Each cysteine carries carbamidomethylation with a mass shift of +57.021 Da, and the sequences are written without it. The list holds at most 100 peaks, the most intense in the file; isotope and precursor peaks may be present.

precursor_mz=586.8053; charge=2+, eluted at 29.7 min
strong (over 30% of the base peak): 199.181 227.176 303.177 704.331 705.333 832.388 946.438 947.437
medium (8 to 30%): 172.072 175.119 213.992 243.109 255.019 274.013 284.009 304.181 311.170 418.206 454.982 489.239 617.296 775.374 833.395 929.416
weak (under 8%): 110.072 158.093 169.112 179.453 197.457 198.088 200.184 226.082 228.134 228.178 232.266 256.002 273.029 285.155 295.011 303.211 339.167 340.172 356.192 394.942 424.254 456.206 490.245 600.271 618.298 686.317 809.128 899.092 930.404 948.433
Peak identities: 175.119 is y1 | 303.177 is y3 | 418.206 is y4 | 489.239 is y5 | 617.296 is y6 | 704.331 is y7 | 775.374 is y8 | 832.388 is y9 | 946.438 is y10 | 227.176 is b2 | 158.093 is y1-NH3 | 600.271 is y6-NH3 | 686.317 is y7-H2O | 929.416 is y10-NH3 | 199.181 is a2 | 172.072 is internal NG | 228.134 is internal LN | 243.109 is internal NGA | 285.155 is internal LNG | 356.192 is internal LNGA | 200.184 is a2 isotope | 228.178 is b2 isotope | 304.181 is y3 isotope | 490.245 is y5 isotope | 618.298 is y6 isotope | 705.333 is y7 isotope | 833.395 is y9 isotope | 947.437 is y10 isotope | 948.433 is y10 2nd isotope
Candidates:
  LLNGASQADGAR [firm, 99%]
Molecular formula: C47H81N17O18 | Calculated monoisotopic mass: 1171.5945 Da | Mass error: +1.3 ppm | Bonds covered: 9 of 11 | Protein: Zinc finger protein 516 (ZNF516, Q92618) | Residues: 127-138 | Measured neutral mass: 1171.596 Da | Order not fixed by the main ion series: G10-A11

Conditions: Taxon: Homo sapiens. The peptides come from proteins digested with trypsin. Peptide fragmentation: HCD.